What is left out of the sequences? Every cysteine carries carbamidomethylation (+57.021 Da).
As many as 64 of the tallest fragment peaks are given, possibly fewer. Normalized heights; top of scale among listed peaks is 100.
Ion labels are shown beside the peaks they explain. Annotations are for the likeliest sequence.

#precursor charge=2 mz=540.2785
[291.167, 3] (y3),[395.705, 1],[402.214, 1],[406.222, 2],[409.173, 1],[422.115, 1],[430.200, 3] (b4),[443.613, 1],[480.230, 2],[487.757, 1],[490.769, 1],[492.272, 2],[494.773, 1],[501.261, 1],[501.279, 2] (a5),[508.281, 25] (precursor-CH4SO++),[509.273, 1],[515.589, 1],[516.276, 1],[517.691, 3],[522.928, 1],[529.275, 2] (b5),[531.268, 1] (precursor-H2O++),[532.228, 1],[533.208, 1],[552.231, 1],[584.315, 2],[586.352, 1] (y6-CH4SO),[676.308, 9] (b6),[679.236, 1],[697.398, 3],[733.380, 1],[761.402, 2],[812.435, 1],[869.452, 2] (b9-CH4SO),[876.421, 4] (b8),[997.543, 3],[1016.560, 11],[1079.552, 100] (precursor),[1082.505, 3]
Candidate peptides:
- RGTDVM[+15.9949]LSGK, 90%
PTMs: oxidation on M6
Theoretical neutral mass: 1078.5441 Da
Organism: Caulobacter vibrioides
Observed mass: 1078.542 Da

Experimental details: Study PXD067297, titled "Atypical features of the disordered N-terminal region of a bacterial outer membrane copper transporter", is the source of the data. The sample comes from Caulobacter vibrioides NA1000. Recorded for this sample: strain: NA1000; medium: PYE. Enzyme: trypsin. Instrument = timsTOF Pro.